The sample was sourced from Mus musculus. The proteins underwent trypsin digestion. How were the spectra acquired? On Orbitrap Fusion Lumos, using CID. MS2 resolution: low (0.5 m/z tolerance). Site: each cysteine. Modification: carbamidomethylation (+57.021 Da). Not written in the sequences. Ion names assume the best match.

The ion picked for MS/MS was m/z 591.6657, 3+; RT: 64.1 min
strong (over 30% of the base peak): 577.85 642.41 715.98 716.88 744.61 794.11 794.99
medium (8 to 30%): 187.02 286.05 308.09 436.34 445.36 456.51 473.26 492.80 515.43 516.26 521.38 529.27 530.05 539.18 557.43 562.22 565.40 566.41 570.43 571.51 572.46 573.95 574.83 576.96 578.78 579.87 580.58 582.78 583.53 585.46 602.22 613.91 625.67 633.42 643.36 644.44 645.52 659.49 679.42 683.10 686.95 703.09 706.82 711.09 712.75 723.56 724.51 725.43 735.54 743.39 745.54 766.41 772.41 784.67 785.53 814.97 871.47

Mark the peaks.
187.02 [b2]; 286.05 [b3]; 529.27 [y5 or b5]; 566.41 [b10++]; 642.41 [y6]; 643.36 [y6 M+1]; 679.42 [b12++]; 686.95 [y12++]; 743.39 [y7]; 744.61 [y13++]; 794.11 [y14++]

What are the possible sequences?
DAVDKPQEFTIIAVVK, 99%

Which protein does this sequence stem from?
Apolipoprotein B-100 (Apob, E9Q414), residues 2043 to 2058.